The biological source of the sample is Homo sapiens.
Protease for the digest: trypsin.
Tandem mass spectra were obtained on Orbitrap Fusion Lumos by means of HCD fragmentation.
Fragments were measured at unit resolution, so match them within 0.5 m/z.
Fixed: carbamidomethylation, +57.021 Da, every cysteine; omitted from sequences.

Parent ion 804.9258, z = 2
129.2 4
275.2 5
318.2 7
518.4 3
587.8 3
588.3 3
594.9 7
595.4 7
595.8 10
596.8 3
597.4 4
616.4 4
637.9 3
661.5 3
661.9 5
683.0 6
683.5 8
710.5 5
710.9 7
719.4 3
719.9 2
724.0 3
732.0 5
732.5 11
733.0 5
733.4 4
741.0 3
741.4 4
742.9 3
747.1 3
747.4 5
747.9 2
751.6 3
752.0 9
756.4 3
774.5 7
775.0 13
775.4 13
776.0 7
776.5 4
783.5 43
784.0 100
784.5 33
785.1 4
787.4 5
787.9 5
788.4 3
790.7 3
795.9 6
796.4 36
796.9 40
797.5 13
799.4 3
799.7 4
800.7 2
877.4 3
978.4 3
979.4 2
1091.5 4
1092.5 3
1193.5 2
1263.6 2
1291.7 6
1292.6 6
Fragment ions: 318.2 = y2+, 518.4 = y4+, 683.0 = y12++, 616.4 = b5+, 978.4 = b9+, 1091.5 = b10+, 1291.7 = b12+, 129.2 = y1-H2O+, 588.3 = a5+, 1263.6 = a12+, 795.9 = p-H2O++, 1092.5 = b10+ iso1, 1292.6 = b12+ iso1
First choice: EDSQRPGAHLTVK[+43.0058]K
Confidence: 0.35